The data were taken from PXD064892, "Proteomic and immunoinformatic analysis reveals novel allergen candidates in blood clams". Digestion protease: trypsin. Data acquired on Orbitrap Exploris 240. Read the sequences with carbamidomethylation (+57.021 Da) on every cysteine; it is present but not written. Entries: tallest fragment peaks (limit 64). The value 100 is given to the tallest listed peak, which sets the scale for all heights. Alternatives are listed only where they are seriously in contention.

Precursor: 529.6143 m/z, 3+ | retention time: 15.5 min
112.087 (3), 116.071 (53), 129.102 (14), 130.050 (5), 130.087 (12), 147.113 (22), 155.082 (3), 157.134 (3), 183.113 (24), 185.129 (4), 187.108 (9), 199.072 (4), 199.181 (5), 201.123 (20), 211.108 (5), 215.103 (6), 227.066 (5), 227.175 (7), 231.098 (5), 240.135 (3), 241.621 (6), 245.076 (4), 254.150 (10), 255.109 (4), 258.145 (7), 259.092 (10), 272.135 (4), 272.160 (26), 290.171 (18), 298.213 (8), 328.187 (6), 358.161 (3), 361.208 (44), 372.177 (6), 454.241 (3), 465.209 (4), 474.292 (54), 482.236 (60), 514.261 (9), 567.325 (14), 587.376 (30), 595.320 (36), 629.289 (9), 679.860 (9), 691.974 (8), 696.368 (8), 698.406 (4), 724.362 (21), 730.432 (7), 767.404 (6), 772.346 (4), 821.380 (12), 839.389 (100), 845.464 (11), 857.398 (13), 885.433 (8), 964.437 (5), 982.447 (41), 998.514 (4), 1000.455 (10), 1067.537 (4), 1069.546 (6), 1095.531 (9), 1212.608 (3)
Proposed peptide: EVDRLEDE[Methyl]LLAE[Methyl]K - probable
Mods: methylation on E8 and methylation on E12
Monoisotopic mass: 1585.8199 Da
Precursor mass error: +0.7 ppm
Matched intensity: 76%
Cleavages seen: 8 of 12
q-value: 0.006
Measured neutral mass: 1585.821 Da
Residues whose order the peaks leave open: E1-V2, D3-E6
Assignments:
112.087 3 immonium R-NH3
116.071 53 ?
129.102 14 y1-H2O
130.050 5 ?
130.087 12 y1-NH3
147.113 22 y1
155.082 3 ?
157.134 3 int(LA-CO)
183.113 24 ?
185.129 4 int(LA)
187.108 9 int(VD-CO)
199.072 4 ?
199.181 5 int(LL-CO)
201.123 20 a2
211.108 5 b2-H2O
215.103 6 int(VD)
227.066 5 int(ED-H2O)
227.175 7 int(LL)
231.098 5 int(DE[Methyl]-CO)
240.135 3 ?
241.621 6 b4-H2O++
245.076 4 int(ED)
254.150 10 ?
255.109 4 ?
258.145 7 ?
259.092 10 int(DE[Methyl])
272.135 4 int(DR)
272.160 26 y2-H2O
290.171 18 y2
298.213 8 int(LLA)
328.187 6 int(LAE[Methyl])
358.161 3 int(LED)
361.208 44 y3
372.177 6 int(DE[Methyl]L)
454.241 3 ?
465.209 4 ?
474.292 54 y4
482.236 60 b4-H2O
514.261 9 int(DRLE)
567.325 14 ?
587.376 30 y5
595.320 36 b5-H2O
629.289 9 ?
679.860 9 y11++
691.974 8 ?
696.368 8 ?
698.406 4 ?
724.362 21 b6-H2O
730.432 7 y6
767.404 6 ?
772.346 4 ?
821.380 12 ?
839.389 100 b7-H2O
845.464 11 y7
857.398 13 b7
885.433 8 ?
964.437 5 ?
982.447 41 b8-H2O
998.514 4 ?
1000.455 10 b8
1067.537 4 ?
1069.546 6 ?
1095.531 9 b9-H2O
1212.608 3 ?